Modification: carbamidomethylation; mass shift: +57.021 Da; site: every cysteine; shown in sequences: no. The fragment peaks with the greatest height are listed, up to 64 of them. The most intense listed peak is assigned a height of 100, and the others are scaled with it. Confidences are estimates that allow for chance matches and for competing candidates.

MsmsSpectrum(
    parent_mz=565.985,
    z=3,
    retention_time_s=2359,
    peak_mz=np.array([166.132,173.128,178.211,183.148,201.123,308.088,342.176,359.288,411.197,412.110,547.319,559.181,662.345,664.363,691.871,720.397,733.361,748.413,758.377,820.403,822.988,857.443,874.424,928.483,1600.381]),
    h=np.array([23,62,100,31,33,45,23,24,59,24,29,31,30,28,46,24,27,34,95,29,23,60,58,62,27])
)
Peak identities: 758.377 y7 | 173.128 a2 | 928.483 y9 | 857.443 y8 | 691.871 y14^2 | 748.413 y15^2 | 201.123 b2 | 342.176 GGLN internal
Best match: VTLGGLNLAVASTSQHK, probability 0.90
Monoisotopic mass: 1694.9315 Da
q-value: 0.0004
Observed mass: 1694.933 Da

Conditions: Source organism: Mycolicibacterium smegmatis. The sample: material: cells; genotype: wild type (untagged); time: stationary phase (24 h); medium: Middlebrook 7H9 with 0.2% glycerol and 0.05% Tween 80; extract: anti-FLAG immunoprecipitation eluate. Digest: trypsin. MS2 spectra: HCD, acquired on Orbitrap Fusion Lumos.